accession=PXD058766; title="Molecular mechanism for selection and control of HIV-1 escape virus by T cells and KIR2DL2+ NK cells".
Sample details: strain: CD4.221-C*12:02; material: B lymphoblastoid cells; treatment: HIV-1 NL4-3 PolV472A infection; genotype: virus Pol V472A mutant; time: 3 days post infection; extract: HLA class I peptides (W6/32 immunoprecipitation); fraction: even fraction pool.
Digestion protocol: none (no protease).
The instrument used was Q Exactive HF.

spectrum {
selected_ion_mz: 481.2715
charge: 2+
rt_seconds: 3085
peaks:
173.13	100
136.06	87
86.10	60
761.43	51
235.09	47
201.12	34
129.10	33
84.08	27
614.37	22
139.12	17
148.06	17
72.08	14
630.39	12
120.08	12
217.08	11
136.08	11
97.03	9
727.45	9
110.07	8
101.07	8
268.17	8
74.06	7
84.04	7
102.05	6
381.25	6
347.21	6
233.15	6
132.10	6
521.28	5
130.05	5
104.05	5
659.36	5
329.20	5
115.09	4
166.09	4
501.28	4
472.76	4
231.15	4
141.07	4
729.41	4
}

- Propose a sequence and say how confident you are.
  KAFPGIISE, probability 99%

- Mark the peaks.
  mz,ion
84.04,imm(E-H2O)
84.08,imm(K-NH3)
86.10,imm(L/I)
102.05,imm(E)
120.08,imm(F)
130.05,y1-H2O
148.06,y1
217.08,y2-H2O
235.09,y2
268.17,internal-PGI
329.20,b3-H2O
347.21,b3
381.25,internal-PGII
472.76,precursor-NH3 2+
501.28,b5
614.37,b6
727.45,b7

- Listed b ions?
  b3, b5, b6 and b7.